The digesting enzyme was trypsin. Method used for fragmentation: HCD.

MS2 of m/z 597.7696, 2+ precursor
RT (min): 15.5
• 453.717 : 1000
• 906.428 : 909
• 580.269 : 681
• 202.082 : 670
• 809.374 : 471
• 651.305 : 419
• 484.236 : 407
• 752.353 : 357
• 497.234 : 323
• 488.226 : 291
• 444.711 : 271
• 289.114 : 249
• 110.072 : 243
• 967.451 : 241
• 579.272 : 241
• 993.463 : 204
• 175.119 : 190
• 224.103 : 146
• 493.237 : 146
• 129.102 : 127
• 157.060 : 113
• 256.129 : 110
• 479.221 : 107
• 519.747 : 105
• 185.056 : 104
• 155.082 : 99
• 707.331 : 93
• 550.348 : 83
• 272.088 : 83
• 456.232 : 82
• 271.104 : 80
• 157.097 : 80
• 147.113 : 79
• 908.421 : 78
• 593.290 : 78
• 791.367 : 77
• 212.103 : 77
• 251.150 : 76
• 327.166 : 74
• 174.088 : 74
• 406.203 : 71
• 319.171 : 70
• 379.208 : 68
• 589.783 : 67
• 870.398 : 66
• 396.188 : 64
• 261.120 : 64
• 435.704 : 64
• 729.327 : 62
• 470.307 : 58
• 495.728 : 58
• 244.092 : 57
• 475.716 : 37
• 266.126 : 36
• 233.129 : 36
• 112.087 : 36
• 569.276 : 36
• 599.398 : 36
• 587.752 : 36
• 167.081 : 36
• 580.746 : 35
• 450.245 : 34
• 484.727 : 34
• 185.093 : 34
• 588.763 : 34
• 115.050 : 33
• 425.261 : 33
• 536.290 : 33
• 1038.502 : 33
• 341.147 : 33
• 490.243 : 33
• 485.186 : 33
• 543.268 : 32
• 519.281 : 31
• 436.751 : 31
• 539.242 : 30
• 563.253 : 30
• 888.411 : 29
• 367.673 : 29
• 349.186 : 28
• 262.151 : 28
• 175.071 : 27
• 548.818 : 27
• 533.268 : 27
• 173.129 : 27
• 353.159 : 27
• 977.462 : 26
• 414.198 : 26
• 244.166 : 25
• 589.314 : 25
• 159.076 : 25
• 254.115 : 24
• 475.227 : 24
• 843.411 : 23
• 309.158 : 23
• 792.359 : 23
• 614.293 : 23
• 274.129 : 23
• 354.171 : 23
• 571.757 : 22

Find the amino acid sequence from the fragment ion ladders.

Given a precursor m/z of 597.7696 and a charge of 2+, the neutral mass equals 1193.525 Da.

y series (read from the C-terminus; start 19.018, water plus a proton):
y1 175.119: +156.101 = R
y2 262.151: +87.032 = S
y3 349.186: +87.035 = S
y4 406.203: +57.017 = G
y5 493.237: +87.034 = S
y6 580.269: +87.032 = S
y7 651.305: +71.036 = A
y8 752.353: +101.048 = T
y9 809.374: +57.021 = G
y10 906.428: +97.054 = P
y11 993.463: +87.035 = S
Beyond the last y ion, up to the whole peptide (MH+): 201.07 = perhaps N + S (order unknown)

With a proton (1.007) as the starting point, the b ladder from the N-terminus reads:
b2 202.082: +201.075 = perhaps N + S (order unknown)
b3 289.114: +87.032 = S

These steps get as far as <gap 201.075>SPGTASSGSSR, leaving the gaps open.

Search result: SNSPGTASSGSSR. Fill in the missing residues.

SN weighs 201.075, for the gap of 201.075.
Its calculated mass is 1193.527 Da, and the precursor gives 1193.525.

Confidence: very strong, 99%
Matched peaks: {"453.717": "y10^2", "906.428": "y10", "580.269": "y6", "202.082": "b2", "809.374": "y9", "651.305": "y7", "752.353": "y8", "497.234": "y11^2", "488.226": "y11-H2O^2", "444.711": "y10-H2O^2", "289.114": "b3", "993.463": "y11", "175.119": "y1", "493.237": "y5", "157.060": "internal SS-H2O", "256.129": "internal PGT", "185.056": "b2-NH3", "155.082": "internal PG", "272.088": "b3-NH3", "271.104": "b3-H2O", "157.097": "internal SP-CO", "791.367": "y9-H2O", "327.166": "internal PGTA", "174.088": "a2", "406.203": "y4", "396.188": "y9-H2O^2", "261.120": "a3", "112.087": "immonium R-NH3", "167.081": "internal SP-H2O", "185.093": "internal SP", "588.763": "p-H2O^2", "888.411": "y10-H2O", "367.673": "y8-H2O^2", "349.186": "y3", "262.151": "y2", "175.071": "internal SS", "414.198": "internal PGTAS", "159.076": "internal GT", "475.227": "y5-H2O"}